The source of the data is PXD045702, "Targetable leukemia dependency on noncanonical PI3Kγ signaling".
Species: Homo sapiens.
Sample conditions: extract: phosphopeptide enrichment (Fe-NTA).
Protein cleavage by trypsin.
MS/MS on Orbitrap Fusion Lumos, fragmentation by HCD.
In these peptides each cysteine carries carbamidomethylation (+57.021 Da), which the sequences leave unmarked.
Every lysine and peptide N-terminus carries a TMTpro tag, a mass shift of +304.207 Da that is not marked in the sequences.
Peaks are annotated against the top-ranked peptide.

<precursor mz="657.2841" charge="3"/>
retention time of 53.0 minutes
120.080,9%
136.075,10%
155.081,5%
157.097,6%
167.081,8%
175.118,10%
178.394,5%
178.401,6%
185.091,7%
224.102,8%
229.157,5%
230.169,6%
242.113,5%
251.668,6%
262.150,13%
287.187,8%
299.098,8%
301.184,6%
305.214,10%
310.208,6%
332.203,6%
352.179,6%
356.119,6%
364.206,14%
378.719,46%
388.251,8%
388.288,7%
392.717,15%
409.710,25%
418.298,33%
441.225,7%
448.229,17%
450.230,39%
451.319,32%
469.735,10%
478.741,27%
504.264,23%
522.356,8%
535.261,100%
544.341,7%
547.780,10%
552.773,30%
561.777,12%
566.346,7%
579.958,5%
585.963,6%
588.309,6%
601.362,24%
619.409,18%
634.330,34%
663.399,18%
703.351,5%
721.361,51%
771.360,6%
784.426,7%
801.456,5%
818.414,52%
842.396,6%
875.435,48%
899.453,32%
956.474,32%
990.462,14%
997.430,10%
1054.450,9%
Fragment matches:
- internal-GP, 155.08
- internal-PS-28, 157.10
- internal-PS-18, 167.08
- y1, 175.12
- internal-PS, 185.09
- internal-GPS-18, 224.10
- internal-GPS, 242.11
- y2, 262.15
- tag ion, 305.21
- y6-18(2+), 352.18
- y7(2+), 409.71
- b1, 418.30
- y3, 448.23
- y4, 535.26
- b3-98, 544.34
- b4-98, 601.36
- y5, 634.33
- y6-18, 703.35
- y6, 721.36
- y7, 818.41
- y8, 875.44
- y9, 990.46
- b8-98, 997.43
- b9-98, 1054.45
Proposed peptide: LGS(+79.97)GGS(+79.97)GDGPSVSWSR (confident)
Molecular formula: C70[13C]7H123N21[15N]2O33P2 | Theoretical neutral mass: 1968.8304 Da | Intensity explained: 49% | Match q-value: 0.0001 | Neutral mass: 1968.830 Da